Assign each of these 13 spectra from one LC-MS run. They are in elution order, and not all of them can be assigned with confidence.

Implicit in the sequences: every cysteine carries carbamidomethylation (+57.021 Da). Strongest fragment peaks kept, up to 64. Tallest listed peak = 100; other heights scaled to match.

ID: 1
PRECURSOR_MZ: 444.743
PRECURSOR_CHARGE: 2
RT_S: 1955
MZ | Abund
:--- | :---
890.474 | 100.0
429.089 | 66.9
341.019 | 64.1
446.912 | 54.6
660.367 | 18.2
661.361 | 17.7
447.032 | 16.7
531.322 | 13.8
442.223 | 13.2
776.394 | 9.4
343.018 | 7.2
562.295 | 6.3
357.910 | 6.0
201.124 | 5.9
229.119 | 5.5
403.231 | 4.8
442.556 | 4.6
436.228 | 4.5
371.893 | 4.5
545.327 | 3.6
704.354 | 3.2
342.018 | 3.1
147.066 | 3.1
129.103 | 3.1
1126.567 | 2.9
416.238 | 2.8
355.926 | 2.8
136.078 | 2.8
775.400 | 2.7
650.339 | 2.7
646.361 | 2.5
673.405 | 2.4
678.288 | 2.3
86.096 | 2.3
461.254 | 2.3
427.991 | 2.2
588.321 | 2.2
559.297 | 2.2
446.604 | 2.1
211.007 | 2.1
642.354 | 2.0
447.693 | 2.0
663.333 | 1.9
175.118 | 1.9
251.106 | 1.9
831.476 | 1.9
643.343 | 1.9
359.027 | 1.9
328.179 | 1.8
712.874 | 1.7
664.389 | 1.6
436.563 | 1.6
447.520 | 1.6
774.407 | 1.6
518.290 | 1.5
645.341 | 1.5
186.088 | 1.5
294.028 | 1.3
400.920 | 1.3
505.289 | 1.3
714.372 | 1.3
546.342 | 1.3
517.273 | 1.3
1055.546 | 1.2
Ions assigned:
* 86.096 = Imm-L/I
* 175.118 = y1
* 201.124 = a2
* 229.119 = b2
* 403.231 = y3
* 436.228 = p-NH3²⁺
* 531.322 = y4
* 642.354 = y5-H2O
* 643.343 = y5-NH3
* 660.367 = y5
* 714.372 = b6
Sequence: DLEKLDR
Probability: 60%

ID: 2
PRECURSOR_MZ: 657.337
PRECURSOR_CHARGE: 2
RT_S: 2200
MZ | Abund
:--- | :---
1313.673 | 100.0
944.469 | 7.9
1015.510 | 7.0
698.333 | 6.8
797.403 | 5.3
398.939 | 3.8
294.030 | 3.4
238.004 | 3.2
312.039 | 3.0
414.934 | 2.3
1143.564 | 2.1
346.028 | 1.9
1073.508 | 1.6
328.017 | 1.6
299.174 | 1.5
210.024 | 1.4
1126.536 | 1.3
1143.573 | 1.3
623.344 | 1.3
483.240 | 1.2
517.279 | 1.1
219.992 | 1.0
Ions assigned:
* 299.174 = b3
* 483.240 = y4
* 517.279 = b5
* 698.333 = y6
* 797.403 = y7
* 944.469 = y8
* 1015.510 = y9
* 1126.536 = y10-NH3
* 1143.564 = y10
* 1313.673 = p
Sequence: AVQAFVSQHGNR
Probability: 99%
PTMs: none | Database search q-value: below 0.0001

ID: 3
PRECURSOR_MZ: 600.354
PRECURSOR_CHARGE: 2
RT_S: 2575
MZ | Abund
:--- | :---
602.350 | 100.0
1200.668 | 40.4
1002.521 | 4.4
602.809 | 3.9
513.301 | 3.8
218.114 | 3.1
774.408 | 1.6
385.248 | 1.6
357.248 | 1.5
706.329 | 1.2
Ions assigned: no assignments
Sequence: none found

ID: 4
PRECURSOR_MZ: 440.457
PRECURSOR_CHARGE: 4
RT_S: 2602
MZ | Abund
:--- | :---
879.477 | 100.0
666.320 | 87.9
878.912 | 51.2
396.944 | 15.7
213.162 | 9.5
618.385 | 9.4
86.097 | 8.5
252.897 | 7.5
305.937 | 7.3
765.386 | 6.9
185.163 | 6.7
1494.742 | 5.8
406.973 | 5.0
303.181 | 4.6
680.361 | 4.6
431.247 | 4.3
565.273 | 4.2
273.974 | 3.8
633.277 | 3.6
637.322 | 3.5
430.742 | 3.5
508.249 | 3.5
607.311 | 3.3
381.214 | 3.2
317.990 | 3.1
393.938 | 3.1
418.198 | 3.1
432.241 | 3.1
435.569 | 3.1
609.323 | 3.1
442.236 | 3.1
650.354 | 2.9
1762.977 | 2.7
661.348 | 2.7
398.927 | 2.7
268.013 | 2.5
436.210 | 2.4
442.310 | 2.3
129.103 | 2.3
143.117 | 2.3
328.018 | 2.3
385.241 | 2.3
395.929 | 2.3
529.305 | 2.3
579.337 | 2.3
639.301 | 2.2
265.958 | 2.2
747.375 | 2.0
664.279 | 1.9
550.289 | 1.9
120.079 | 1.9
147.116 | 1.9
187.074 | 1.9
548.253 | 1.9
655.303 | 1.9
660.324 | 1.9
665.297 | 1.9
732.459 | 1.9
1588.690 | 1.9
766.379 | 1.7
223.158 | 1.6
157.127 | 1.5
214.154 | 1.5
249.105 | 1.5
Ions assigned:
* 86.097 = Imm-L/I
* 129.103 = y1-H2O
* 143.117 = a2
* 381.214 = y3
* 609.323 = y5
* 680.361 = y6
* 1588.690 = y14
Sequence: VADSATHHEMADLYAK
Probability: 90%
PTMs: none | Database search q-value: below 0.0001

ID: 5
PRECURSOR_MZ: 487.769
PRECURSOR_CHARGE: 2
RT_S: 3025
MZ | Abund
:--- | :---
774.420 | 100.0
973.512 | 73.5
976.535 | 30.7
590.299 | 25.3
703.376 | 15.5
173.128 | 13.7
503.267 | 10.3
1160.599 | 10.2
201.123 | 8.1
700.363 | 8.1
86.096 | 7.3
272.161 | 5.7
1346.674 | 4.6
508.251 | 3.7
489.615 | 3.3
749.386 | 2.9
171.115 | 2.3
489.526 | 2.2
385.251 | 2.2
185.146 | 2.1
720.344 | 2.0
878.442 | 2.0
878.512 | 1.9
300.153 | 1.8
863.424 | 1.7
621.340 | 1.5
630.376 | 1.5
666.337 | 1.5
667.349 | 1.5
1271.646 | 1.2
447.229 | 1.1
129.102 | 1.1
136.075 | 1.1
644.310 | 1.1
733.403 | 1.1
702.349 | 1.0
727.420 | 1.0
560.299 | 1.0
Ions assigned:
* 86.096 = Imm-L/I
* 129.102 = y1-H2O
* 173.128 = a2
* 201.123 = b2
* 272.161 = b3
* 503.267 = y4
* 590.299 = y5
* 774.420 = y7
Sequence: SIAISPQMK
Probability: 80%

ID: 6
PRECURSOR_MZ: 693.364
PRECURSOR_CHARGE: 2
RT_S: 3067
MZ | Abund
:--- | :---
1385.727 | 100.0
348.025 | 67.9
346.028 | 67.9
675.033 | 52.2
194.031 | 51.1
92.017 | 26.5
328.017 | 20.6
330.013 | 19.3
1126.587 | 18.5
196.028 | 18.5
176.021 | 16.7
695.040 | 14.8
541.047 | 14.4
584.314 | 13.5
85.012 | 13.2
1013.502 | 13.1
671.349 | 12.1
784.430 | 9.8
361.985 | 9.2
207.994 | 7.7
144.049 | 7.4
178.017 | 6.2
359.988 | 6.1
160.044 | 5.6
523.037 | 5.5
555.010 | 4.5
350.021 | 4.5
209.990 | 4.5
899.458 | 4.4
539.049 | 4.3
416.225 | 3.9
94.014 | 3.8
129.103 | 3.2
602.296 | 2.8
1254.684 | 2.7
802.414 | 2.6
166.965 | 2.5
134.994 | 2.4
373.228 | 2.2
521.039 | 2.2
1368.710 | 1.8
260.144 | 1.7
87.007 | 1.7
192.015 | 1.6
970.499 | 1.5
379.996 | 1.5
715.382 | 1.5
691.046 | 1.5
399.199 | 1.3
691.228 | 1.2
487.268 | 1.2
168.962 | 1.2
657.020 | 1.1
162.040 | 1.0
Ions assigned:
* 260.144 = b2
* 373.228 = b3
* 399.199 = y4-NH3
* 416.225 = y4
* 487.268 = b4
* 584.314 = y6
* 602.296 = b5
* 671.349 = y7
* 715.382 = b6
* 784.430 = y8
* 802.414 = b7
* 899.458 = b8
* 970.499 = b9
* 1013.502 = y10
* 1126.587 = y11
* 1254.684 = y12
* 1385.727 = p
Sequence: MKLNDLSPAPGSR
Probability: 90%
PTMs: none | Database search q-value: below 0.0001 | Species: Pseudomonas fluorescens

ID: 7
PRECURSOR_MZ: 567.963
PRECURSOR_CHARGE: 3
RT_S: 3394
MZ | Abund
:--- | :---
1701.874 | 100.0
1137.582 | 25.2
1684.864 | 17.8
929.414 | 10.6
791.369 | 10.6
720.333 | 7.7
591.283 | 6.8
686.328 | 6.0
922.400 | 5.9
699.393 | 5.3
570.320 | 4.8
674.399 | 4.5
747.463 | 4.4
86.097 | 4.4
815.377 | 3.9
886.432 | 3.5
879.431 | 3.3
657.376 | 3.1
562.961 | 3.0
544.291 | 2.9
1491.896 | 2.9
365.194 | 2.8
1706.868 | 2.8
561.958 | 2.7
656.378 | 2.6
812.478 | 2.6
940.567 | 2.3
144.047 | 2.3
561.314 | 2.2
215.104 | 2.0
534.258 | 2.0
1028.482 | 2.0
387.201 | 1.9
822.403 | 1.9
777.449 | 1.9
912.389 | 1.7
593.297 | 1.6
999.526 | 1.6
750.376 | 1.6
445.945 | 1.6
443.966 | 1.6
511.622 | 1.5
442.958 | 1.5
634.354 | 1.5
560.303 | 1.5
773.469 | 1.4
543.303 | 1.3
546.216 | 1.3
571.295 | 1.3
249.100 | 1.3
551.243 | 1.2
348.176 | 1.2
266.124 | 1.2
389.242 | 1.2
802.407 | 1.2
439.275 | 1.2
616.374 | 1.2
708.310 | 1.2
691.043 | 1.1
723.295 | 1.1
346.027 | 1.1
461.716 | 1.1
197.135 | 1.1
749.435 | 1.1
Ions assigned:
* 86.097 = Imm-L/I
* 249.100 = b2-NH3
* 266.124 = b2
* 365.194 = b3
* 543.303 = b5-H2O
* 544.291 = b5-NH3
* 561.314 = b5
* 561.958 = p-H2O³⁺
* 571.295 = y5
* 657.376 = b6-NH3
* 674.399 = b6
* 686.328 = y6
* 773.469 = b7
* 815.377 = y7
* 912.389 = y8-NH3
* 929.414 = y8
* 999.526 = b9-NH3
* 1028.482 = y9
* 1701.874 = p
Sequence: QHVPVLVNEDMVGHK
Probability: 99%
PTMs: none | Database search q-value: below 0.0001 | Species: Pseudomonas fluorescens

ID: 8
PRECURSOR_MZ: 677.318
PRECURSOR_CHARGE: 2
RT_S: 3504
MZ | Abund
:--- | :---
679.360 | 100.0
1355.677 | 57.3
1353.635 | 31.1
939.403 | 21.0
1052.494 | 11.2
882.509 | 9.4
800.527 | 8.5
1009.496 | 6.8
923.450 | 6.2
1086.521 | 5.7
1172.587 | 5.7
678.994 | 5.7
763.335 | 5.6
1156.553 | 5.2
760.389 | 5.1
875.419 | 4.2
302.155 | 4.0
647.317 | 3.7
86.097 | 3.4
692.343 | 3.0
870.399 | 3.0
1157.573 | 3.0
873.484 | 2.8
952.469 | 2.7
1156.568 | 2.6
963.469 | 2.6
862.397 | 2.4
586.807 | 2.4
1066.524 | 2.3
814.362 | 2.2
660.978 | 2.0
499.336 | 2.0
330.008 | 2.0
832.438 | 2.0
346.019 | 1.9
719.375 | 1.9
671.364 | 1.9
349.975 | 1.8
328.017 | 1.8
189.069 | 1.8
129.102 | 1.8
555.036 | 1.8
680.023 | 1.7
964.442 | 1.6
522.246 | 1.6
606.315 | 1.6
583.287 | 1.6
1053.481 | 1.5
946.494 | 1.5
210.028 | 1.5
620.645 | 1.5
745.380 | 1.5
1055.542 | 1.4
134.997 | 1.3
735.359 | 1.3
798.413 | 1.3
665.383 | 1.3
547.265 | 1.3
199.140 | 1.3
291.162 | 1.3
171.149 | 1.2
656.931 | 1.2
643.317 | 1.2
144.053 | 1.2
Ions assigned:
* 86.097 = Imm-L/I
* 129.102 = y1-H2O
* 189.069 = b2
* 291.162 = y3
* 302.155 = b3
* 583.287 = y11²⁺
* 606.315 = y6
* 735.359 = y7
* 939.403 = y9
* 1052.494 = y10
* 1086.521 = b11-CH4SO
* 1353.635 = p
Sequence: GMILGM(ox)EDTVSGK
Probability: 90%
PTMs: oxidation on M6 | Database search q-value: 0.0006 | Species: Pseudomonas fluorescens

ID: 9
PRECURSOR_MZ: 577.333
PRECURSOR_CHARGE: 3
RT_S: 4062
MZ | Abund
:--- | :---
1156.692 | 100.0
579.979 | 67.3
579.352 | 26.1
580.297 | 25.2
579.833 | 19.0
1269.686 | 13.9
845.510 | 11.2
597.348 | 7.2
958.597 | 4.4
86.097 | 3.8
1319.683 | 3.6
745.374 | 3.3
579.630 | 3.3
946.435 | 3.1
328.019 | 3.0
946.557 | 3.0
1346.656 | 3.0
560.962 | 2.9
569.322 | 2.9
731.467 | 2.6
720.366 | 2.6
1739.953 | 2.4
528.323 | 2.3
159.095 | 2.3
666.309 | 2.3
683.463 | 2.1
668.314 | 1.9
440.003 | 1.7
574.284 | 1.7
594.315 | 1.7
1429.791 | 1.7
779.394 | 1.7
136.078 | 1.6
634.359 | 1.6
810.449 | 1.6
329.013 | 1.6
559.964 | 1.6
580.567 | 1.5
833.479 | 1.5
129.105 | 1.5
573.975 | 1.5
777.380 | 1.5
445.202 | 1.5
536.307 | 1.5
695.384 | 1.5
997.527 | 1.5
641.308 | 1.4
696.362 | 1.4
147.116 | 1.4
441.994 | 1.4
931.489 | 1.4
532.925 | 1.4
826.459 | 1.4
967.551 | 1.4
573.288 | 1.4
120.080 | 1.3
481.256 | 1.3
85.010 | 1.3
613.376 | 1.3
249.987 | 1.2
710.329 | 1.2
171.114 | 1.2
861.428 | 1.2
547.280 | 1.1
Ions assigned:
* 86.097 = Imm-L/I
* 120.080 = Imm-F
* 171.114 = b2
* 569.322 = b10²⁺
* 695.384 = y11²⁺
* 997.527 = y8
Sequence: IGGLRHVFAWAPLHR
Probability: 30%

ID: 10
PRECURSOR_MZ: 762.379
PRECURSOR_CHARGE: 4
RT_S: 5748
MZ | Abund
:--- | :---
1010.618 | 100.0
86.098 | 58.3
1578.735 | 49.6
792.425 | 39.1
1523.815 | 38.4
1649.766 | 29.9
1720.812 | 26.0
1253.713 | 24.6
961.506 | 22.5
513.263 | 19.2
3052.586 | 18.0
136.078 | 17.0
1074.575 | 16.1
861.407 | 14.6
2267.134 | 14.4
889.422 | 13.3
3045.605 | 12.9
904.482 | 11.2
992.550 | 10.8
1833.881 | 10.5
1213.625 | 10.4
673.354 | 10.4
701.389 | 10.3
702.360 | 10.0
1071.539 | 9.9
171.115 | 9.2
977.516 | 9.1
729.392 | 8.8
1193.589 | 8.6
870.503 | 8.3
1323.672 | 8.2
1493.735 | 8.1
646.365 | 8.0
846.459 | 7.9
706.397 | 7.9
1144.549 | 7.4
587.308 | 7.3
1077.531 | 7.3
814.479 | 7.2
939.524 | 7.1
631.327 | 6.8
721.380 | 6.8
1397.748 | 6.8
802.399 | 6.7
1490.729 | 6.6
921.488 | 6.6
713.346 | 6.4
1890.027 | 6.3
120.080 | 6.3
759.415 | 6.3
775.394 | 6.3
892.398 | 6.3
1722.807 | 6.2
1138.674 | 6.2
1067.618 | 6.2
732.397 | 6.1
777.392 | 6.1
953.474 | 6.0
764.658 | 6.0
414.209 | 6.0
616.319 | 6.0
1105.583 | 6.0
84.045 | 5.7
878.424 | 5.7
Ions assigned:
* 84.045 = Imm-E-H2O
* 86.098 = Imm-L/I
* 120.080 = Imm-F
* 171.115 = b2
* 646.365 = b6
* 777.392 = y7
* 892.398 = y8
* 1071.539 = b11
* 1213.625 = b13
* 1397.748 = b15
* 1578.735 = y15
* 1649.766 = y16
* 1720.812 = y17
* 1833.881 = y18
Sequence: VAVFTQGPAAEAALAAGADRVGMDDLAAEMK
Probability: 90%
PTMs: none | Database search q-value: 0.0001 | Species: Pseudomonas fluorescens

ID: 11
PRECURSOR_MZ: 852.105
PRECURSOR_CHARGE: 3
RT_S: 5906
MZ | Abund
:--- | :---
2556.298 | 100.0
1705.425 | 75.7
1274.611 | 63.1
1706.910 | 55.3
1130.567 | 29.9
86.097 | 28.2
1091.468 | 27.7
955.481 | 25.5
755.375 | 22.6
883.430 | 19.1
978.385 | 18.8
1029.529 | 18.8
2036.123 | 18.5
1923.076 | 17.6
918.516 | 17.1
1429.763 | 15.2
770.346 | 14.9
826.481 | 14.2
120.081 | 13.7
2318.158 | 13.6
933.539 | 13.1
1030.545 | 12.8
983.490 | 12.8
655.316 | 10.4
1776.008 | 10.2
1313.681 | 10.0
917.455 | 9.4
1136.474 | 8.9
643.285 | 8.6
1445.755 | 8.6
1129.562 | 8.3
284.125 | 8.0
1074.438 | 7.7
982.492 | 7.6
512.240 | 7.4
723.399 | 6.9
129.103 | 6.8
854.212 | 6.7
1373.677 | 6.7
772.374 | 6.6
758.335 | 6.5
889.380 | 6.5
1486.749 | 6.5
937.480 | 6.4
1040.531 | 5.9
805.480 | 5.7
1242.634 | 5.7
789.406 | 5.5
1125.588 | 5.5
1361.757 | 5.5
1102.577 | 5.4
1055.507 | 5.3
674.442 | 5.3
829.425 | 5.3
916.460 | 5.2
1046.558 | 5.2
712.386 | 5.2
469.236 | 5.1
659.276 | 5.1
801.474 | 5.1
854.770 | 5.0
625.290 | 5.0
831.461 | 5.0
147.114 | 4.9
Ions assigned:
* 86.097 = Imm-L/I
* 120.081 = Imm-F
* 655.316 = y5
* 770.346 = y6
* 883.430 = y7
* 916.460 = b10
* 982.492 = y8
* 1029.529 = b11
* 1055.507 = y19-NH3²⁺
* 1129.562 = y9
* 1242.634 = y10
* 1313.681 = y11
Sequence: SLGGIKDMGGLPDALFVIDVDHER
Probability: 90%
PTMs: none | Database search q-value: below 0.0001 | Species: Pseudomonas fluorescens

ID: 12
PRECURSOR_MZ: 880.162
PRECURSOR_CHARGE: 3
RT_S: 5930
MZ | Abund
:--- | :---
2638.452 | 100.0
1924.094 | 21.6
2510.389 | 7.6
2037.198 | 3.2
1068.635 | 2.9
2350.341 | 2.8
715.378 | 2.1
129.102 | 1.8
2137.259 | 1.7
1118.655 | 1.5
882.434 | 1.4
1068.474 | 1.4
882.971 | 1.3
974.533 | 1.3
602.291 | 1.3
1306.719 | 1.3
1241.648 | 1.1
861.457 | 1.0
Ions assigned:
* 602.291 = b5
* 715.378 = b6
* 1068.635 = y19²⁺
* 1241.648 = y10-NH3
* 1924.094 = y17
* 2037.198 = y18
* 2350.341 = y21
* 2510.389 = y22
* 2638.452 = p
Sequence: KCDVVLPLVAIATPIEYTRNPLR
Probability: 60%

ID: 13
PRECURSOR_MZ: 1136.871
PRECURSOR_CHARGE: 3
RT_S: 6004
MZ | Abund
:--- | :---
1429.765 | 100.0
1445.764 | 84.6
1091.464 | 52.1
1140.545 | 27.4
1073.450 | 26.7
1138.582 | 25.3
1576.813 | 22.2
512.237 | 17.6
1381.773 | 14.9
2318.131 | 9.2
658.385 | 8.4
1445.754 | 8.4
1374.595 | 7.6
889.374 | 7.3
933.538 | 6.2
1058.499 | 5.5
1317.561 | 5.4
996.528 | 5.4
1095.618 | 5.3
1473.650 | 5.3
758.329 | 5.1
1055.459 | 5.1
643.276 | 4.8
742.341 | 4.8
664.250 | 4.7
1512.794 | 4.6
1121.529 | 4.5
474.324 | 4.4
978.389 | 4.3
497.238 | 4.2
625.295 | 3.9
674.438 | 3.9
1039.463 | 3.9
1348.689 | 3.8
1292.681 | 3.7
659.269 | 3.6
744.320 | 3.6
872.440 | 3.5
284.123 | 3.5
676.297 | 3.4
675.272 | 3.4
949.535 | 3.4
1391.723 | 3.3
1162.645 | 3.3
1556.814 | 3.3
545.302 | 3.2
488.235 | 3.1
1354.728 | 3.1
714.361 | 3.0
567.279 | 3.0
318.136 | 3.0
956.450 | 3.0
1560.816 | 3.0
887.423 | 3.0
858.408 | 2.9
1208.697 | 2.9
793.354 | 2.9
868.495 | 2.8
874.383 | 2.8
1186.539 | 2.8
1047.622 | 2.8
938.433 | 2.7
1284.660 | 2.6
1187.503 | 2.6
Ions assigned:
* 284.123 = internal PEG
* 318.136 = b3
* 474.324 = y4
* 497.238 = internal PGDNI
* 512.237 = internal PEGVE
* 625.295 = internal PGDNIQ
* 643.276 = internal PEGVEM
* 674.438 = y6
* 949.535 = y8
* 978.389 = b9
* 1073.450 = b10-H2O
* 1091.464 = b10
* 1317.561 = b12
* 1348.689 = y12
* 1374.595 = b13
* 1381.773 = y13-CH4SO
* 1445.764 = y13
* 1473.650 = b14
* 1576.813 = y14
* 2318.131 = y21
Sequence: TTDVTGNCELPEGVEMVMPGDNIQM(ox)TVTLIK
Probability: 80%
Alternative assignments: TTDVTGNCELPEGVEMVM(ox)PGDNIQMTVTLIK - 10%
Positional isomers that this scan does not fully resolve.
Species: Pseudomonas fluorescens

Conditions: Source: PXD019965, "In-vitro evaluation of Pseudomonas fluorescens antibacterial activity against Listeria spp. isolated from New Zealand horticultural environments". Derived from Pseudomonas fluorescens. Sample details: material: cells; medium: BHI broth; time: 24 h growth; extract: whole-cell lysate, tryptic digest. Enzyme used for proteolysis: trypsin. Data acquired on TripleTOF 6600.